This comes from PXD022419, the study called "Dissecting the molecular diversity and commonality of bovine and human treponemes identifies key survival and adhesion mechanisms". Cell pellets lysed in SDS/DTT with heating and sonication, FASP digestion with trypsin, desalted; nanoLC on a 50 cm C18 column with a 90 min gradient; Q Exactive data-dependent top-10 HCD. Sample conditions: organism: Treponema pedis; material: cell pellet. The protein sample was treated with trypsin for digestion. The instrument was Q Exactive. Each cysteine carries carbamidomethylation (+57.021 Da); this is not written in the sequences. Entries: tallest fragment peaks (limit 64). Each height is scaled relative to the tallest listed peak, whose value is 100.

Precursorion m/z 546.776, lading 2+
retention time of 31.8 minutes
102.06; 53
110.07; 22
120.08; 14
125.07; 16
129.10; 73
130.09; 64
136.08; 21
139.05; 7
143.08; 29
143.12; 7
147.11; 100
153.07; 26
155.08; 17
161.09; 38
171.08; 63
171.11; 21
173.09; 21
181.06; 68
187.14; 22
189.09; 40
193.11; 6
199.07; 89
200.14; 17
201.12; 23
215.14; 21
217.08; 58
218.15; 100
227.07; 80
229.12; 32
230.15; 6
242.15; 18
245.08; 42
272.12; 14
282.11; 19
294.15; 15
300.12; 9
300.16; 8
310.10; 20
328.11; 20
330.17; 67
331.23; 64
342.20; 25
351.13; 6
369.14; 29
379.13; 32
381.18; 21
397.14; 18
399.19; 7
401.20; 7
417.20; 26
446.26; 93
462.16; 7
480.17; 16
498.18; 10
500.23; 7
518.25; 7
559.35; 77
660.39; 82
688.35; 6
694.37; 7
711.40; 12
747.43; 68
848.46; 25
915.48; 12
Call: EDTSTLDLAK
P(correct): 99%
Molecular formula: C45H77N11O20
Calculated mass: 1091.5346 Da
Share of listed intensity explained: 66%
Backbone bonds with an ion: 8 of 9
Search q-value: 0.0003
Source protein: Thioredoxin (TPE_1980, S6A8U8)
Location: 130-139
Neutral mass: 1091.537 Da
Residues whose order the peaks leave open: E1-D2
Annotated peaks: 147.11 is y1 | 218.15 is y2 | 446.26 is y4 | 660.39 is y6 | 227.07 is b2-18 | 559.35 is y5 | 129.10 is y1-18 | 747.43 is y7 | 330.17 is int TLD | 130.09 is y1-17 | 331.23 is y3 | 171.08 is int TS-18 | 217.08 is a2 | 102.06 is a1 | 245.08 is b2 | 189.09 is int TS | 161.09 is int TS-28 | 229.12 is int LD | 417.20 is int STLD | 342.20 is int LDL | 201.12 is y2-17 | 187.14 is int TL-28 | 215.14 is int TL | 328.11 is b3-18 | 200.14 is y2-18 | 300.16 is int DLA